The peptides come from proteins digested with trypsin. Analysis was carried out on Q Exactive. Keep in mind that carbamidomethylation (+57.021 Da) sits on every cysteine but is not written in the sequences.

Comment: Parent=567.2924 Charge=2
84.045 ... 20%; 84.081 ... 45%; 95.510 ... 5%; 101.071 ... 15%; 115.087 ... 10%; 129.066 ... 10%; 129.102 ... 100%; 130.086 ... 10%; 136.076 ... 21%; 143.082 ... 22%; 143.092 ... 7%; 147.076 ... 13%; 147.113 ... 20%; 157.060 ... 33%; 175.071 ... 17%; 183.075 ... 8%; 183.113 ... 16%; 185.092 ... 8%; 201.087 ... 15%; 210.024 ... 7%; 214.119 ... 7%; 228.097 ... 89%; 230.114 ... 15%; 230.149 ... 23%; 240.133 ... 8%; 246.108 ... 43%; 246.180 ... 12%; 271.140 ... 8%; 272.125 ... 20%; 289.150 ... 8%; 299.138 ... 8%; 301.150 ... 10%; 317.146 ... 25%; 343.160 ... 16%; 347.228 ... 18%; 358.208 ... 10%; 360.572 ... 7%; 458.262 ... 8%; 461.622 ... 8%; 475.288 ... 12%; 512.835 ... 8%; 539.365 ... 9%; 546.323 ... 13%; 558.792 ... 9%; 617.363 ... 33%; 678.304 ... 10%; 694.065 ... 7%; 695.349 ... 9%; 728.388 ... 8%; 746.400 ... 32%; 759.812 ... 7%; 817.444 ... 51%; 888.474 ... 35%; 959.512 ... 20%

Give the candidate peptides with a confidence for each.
{"SSAAAEAAQTKV": 0.99}

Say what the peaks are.
b3-H2O = 228.097; y8 = 817.444; imm K-NH3 = 84.081; b3 = 246.108; y9 = 888.474; b2-H2O = 157.060; y6 = 617.363; y7 = 746.400; b4 = 317.146; int(TK) = 230.149; int(AA) = 143.082; int(AAE) = 272.125; imm E-H2O = 84.045; y10 = 959.512; y3 = 347.228; b2 = 175.071; int(AAAE) = 343.160; imm Q = 101.071; int(QT) = 230.114; int(AE) = 201.087; a2 = 147.076; y5 = 546.323; y4 = 475.288; y2 = 246.180; int(AA-CO) = 115.087; int(QTK) = 358.208; int(AQT) = 301.150; a4 = 289.150; b4-H2O = 299.138; int(AE-H2O) = 183.075; int(AAQ) = 271.140; y4-NH3 = 458.262; y7-H2O = 728.388; int(AAA) = 214.119

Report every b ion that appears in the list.
b2, b3 and b4.